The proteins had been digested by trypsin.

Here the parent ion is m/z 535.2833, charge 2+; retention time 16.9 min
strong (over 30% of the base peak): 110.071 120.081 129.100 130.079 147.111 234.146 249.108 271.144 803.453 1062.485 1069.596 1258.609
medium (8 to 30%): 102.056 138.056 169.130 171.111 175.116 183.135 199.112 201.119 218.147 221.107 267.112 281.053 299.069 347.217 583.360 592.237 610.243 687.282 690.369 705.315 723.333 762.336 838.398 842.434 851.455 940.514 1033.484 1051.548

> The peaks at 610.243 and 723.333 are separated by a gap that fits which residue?
With a residue mass of 113.084, leucine or isoleucine (L/I) matches the gap of 113.090.

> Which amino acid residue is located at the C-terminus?
K, lysine.

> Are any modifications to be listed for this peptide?
No reportable modification.

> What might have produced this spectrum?
EHLDDILSK (prob. 0.90)

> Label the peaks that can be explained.
- y1, 147.111
- Imm-H, 110.071
- y2, 234.146
- y7, 803.453
- b2, 267.112
- b5-18, 592.237
- y6, 690.369
- y8, 940.514
- b6, 723.333
- a1, 102.056
- b5, 610.243
- b6-18, 705.315

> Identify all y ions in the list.
y1, y2, y6, y7 and y8.

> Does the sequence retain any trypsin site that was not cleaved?
The peptide contains none.

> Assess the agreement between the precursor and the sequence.
Computed m/z 535.2798, giving +6.5 ppm error.